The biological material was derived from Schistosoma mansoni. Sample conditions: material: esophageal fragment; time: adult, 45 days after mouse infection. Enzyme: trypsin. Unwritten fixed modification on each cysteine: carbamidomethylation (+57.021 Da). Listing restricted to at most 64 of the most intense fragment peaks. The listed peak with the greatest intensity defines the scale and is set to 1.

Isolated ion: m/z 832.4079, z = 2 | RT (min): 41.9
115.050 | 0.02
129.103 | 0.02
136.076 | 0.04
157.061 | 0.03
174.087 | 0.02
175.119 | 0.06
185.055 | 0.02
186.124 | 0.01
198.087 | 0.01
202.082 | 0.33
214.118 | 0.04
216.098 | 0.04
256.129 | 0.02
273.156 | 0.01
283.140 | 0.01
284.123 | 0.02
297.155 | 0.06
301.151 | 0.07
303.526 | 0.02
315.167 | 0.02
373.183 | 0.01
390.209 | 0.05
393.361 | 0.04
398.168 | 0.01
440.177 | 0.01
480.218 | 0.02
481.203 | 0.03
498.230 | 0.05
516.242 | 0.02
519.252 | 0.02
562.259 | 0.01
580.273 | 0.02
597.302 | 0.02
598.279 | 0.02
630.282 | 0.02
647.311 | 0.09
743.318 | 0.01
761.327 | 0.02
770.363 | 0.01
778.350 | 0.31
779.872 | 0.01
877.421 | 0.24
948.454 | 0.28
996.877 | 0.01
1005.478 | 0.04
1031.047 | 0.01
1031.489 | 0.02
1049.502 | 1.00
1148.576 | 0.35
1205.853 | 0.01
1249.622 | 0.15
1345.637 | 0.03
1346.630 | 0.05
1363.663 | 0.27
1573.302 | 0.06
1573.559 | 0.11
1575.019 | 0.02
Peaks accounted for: y1+ 175.119 | y3+ 390.209 | y4+ 519.252 | y5+ 647.311 | y6+ 778.350 | y7+ 877.421 | y8+ 948.454 | y9+ 1049.502 | y10+ 1148.576 | y11+ 1249.622 | y12+ 1363.663 | b2+ 202.082 | b3+ 301.151 | b5+ 516.242 | y3-NH3+ 373.183 | y5-NH3+ 630.282 | y6-NH3+ 761.327 | y9-H2O+ 1031.489 | y12-NH3+ 1346.630 | b2-NH3+ 185.055 | b3-H2O+ 283.140 | b3-NH3+ 284.123 | b4-NH3+ 398.168 | b5-H2O+ 498.230 | b6-H2O+ 597.302 | b6-NH3+ 598.279 | b8-NH3+ 770.363 | a2+ 174.087 | a3+ 273.156 | int(NV-CO) 186.124 | int(NT-H2O) 198.087 | int(NV) 214.118 | int(NT) 216.098 | int(VNT-H2O) 297.155 | int(VNT) 315.167
ID: SNVNTVTAVMQENTR
Confidence: 99%
PTMs: none
Calculated monoisotopic mass: 1662.7995 Da
Mass error: +1.0 ppm
Backbone bonds with an ion: 12 of 14
Neutral mass: 1662.801 Da